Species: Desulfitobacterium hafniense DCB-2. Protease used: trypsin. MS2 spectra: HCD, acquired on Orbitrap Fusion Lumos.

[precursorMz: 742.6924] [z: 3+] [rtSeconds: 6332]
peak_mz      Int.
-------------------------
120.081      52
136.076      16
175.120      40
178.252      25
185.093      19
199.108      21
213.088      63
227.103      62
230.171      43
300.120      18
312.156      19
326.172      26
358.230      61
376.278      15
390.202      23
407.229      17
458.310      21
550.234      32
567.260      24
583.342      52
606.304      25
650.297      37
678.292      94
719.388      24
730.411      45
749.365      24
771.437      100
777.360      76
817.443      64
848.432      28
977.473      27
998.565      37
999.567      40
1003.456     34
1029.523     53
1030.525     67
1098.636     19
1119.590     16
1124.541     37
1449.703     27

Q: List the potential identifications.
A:
- (tmt)-C(cam)C(cam)QVPEVFEEIC(cam)IASR (very high)

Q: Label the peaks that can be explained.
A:
ion	m/z
F immonium	120.08
y1+	175.12
cleaved tag	230.17
internal VPE	326.17
b1+	390.20
b2+	550.23
y5+	606.30
a3+	650.30
b3+	678.29
y6+	719.39
a4+	749.37
b4+	777.36
y7+	848.43
y8+	977.47
b6+	1003.46
y9+	1124.54
y12+	1449.70

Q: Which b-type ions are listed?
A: b1, b2, b3, b4 and b6.